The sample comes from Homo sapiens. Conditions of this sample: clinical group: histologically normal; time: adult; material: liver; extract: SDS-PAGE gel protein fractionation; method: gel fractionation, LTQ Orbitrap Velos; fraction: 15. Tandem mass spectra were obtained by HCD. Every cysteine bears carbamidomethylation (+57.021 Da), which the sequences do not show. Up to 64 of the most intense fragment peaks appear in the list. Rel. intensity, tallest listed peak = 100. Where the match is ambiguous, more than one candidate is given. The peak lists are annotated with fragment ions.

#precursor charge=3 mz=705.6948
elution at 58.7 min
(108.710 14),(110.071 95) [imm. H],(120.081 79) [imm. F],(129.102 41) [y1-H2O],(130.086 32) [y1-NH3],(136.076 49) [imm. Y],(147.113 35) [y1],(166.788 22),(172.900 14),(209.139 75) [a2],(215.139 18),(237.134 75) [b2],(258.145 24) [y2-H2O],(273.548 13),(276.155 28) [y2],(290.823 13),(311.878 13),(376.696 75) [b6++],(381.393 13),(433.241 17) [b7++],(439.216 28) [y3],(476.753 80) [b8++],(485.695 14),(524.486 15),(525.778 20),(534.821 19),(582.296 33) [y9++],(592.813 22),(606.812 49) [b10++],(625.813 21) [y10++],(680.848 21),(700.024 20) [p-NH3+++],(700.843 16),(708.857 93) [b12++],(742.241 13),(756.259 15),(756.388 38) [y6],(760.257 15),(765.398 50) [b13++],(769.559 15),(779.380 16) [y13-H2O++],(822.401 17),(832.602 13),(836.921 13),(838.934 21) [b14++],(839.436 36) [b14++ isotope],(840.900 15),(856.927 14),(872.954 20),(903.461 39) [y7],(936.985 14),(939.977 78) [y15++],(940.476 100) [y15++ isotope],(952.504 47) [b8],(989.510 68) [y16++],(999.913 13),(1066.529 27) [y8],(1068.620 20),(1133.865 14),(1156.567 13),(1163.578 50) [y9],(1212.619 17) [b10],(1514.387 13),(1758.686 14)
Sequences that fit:
1) HVFRPDISPYFGLFYEK 99%
Monoisotopic mass: 2114.0625 Da
Precursor mass error: +0.0 ppm
Explained intensity: 75%
Backbone bonds with an ion: 13 of 16
Source protein: Lysosome membrane protein 2 (SCARB2, Q14108)
Protein's organism: Homo sapiens
Neutral mass: 2114.063 Da